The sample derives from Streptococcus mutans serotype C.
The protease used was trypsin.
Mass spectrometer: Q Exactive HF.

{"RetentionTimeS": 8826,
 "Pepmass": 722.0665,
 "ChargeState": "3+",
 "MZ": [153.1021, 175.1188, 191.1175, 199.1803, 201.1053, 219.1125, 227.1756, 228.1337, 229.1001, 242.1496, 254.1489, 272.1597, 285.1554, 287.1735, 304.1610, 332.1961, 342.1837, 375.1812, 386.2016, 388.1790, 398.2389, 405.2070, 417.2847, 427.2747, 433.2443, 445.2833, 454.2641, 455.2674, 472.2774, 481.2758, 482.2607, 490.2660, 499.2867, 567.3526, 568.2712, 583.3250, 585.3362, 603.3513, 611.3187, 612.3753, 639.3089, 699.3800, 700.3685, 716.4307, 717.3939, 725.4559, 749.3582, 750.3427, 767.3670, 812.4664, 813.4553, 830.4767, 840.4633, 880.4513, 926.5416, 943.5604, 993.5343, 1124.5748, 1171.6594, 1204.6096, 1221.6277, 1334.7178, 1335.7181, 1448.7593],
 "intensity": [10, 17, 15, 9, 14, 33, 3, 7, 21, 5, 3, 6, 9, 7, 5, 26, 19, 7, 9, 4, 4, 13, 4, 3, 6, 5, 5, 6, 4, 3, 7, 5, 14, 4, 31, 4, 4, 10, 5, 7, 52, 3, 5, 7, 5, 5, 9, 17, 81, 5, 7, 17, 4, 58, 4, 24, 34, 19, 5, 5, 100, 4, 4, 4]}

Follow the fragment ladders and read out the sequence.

The precursor at m/z 722.0665, charge 3+, has a neutral mass of 2163.178 Da.

The y-ion series, read from the C-terminus, with a start of 19.018 (water plus a proton):
y1 175.1188: +156.1010 = R
y2 304.1610: +129.0422 = E
y3 405.2070: +101.0460 = T
y4 568.2712: +163.0642 = Y
y5 639.3089: +71.0377 = A
y6 767.3670: +128.0581 = Q
y7 880.4513: +113.0843 = L/I
y8 993.5343: +113.0830 = L/I
y9 1124.5748: +131.0405 = M
y10 1221.6277: +97.0529 = P
y11 1334.7178: +113.0901 = L/I
y12 1448.7593: +114.0415 = N
Gap from the last y ion to MH+: 715.43 = residues not identified by this step

Series: b; read from: N-terminus; start: a proton (1.007):
b2 219.1125: +218.1052 = maybe A + F; order not shown
b3 332.1961: +113.0836 = L/I
b4 445.2833: +113.0872 = L/I
b6 603.3513: +158.0680 = maybe A + S, or G + T; order not shown
b7 716.4307: +113.0794 = L/I
b8 830.4767: +114.0460 = N
b9 943.5604: +113.0837 = L/I
b11 1171.6594: +228.0990 = maybe D + L/I, or E + V, or M + P, or N + N; order not shown

Sequence with mass gaps: [gap 218.1052]LL[gap 158.0680]LNLPMLLQAYTER. Any L could be I.

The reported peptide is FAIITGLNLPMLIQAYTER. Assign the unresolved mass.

Gap 218.1052 -> FA (218.106)
Gap 158.0680 -> TG (158.069)
Whole peptide: calculated 2163.176 Da, measured 2163.178.

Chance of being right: 99%
Fragment matches: 175.12: y1; 191.12: a2; 199.18: II-CO internal; 201.11: PM-CO internal; 219.11: b2; 227.18: II internal; 228.13: LN internal; 229.10: PM internal; 242.15: IQ internal; 254.15: ITG-H2O internal; 272.16: ITG internal; 285.16: GLN internal; 304.16: y2; 332.20: b3; 342.18: LPM internal; 375.18: y6-H2O++; 386.20: TGLN internal; 388.18: y3-NH3; 398.24: GLNL internal; 405.21: y3; 417.28: a4; 427.27: b4-H2O; 445.28: b4; 455.27: LPML internal; 568.27: y4; 583.33: PMLIQ internal; 585.34: b6-H2O; 603.35: b6; 611.32: y10++; 639.31: y5; 716.43: b7; 749.36: y6-H2O; 750.34: y6-NH3; 767.37: y6; 812.47: b8-H2O; 813.46: b8-NH3; 830.48: b8; 880.45: y7; 926.54: b9-NH3; 943.56: b9; 993.53: y8; 1124.57: y9; 1171.66: b11; 1204.61: y10-NH3; 1221.63: y10; 1334.72: y11; 1335.72: y11 13C; 1448.76: y12